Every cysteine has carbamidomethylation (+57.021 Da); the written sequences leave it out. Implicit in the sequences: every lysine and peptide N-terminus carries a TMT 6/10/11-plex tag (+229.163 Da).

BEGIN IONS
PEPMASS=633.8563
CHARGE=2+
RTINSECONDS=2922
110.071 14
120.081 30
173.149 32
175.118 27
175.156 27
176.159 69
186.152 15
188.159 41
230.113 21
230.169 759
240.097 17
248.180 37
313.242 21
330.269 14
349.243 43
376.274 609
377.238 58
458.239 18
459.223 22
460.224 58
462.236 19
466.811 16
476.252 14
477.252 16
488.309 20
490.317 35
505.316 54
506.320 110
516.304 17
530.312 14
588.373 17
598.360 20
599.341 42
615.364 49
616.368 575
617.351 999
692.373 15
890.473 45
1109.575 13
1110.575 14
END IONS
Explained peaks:
120.081,imm. F
230.169,intact tag
349.243,a1
376.274,y1
377.238,b1
490.317,y2
692.373,y4
890.473,y6
Putative peptide: FPTSDNK
Estimated confidence: 0.95
Runners-up: none found
PTMs: only the fixed ones
Chemical formula: C51[13C]8H93N11[15N]2O17
Theoretical neutral mass: 1265.7021 Da
Explained intensity: 39%
Backbone bonds with an ion: 4 of 6
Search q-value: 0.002
From protein: Type II inositol 3,4-bisphosphate 4-phosphatase (Inpp4b, Q6P1Y8)
Order taken from the database: P2-T3, S4-D5

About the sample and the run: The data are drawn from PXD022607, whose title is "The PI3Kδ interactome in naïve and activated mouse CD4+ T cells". In terms of species, the sample is from Mus musculus. The sample: material: CD4+ T cell blasts; extract: streptavidin affinity purification; mixed: p110δ-AviTag vs control pull-down, unstimulated vs TCR-stimulated. Proteins were proteolysed with trypsin. Instrument: Q Exactive Plus; fragmentation: HCD.